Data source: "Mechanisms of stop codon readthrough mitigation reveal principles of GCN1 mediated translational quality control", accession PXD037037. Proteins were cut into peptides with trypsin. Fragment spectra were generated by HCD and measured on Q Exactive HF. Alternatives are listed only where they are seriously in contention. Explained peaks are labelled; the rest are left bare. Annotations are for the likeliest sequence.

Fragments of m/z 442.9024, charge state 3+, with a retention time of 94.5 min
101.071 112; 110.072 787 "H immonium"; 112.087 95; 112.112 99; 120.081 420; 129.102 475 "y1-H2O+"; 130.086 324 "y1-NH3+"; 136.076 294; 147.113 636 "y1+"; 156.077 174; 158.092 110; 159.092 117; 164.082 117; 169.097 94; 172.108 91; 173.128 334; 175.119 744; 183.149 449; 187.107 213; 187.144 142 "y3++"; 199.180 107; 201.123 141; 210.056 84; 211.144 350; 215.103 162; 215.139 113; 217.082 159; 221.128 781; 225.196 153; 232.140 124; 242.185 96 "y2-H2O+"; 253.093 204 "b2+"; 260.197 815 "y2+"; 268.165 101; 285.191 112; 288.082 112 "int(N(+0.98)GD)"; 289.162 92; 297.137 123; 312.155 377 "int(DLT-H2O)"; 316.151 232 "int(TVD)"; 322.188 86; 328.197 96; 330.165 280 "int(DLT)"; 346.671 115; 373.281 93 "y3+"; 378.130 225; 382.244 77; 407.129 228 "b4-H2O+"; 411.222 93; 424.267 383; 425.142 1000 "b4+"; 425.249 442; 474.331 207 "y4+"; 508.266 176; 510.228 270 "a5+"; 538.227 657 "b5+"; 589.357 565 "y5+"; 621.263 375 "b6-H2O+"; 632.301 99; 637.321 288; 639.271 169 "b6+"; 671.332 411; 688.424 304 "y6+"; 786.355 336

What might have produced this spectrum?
{"HN(+0.98)GDLTVDTIIK": "high"}

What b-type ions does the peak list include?
b2, b4, b5 and b6.

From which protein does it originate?
Large ribosomal subunit protein uL11 (rpl-12, P61866, Caenorhabditis elegans), residues 100 to 111.